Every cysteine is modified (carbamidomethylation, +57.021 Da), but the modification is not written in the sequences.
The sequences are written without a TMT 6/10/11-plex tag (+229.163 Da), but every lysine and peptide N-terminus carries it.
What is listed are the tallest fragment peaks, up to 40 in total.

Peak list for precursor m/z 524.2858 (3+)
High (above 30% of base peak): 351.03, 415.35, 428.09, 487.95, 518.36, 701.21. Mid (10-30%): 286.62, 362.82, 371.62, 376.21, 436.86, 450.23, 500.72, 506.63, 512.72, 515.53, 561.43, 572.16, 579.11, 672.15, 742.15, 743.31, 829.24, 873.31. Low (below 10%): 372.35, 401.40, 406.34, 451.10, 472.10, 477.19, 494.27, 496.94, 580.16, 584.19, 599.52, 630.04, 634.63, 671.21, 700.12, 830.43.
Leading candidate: QLLSASYEFQR - 99%
Mods: only the fixed ones | Formula: C68[13C]4H112N17[15N]O21 | Calculated mass: 1569.8354 Da | Mass error: +0.1 ppm | Share of listed intensity explained: 45% | Taxon: Mus musculus | Neutral mass: 1569.836 Da | Order taken from the database: Q1-L3, A5-S6, Q10-R11
Fragment matches:
  518.36 precursor-H2O+++
  487.95 b7-H2O++
  415.35 b6++ or y6++
  561.43 b8++
  579.11 y4
  742.15 y5
  450.23 y3
  829.24 y6 or b6
  371.62 y5++ or b5++
  494.27 y8++
  496.94 b7++
  634.63 b9++
  584.19 b3
  580.16 y4 13C
  671.21 b4

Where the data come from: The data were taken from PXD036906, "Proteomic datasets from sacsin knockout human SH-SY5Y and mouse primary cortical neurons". Species sampled: Mus musculus. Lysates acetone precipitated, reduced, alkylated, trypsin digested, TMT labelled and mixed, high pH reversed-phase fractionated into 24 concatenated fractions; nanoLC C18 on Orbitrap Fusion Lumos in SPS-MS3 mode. The peptides come from proteins digested with trypsin. Fragmentation method: CID. Fragment m/z values are accurate only to about 0.5.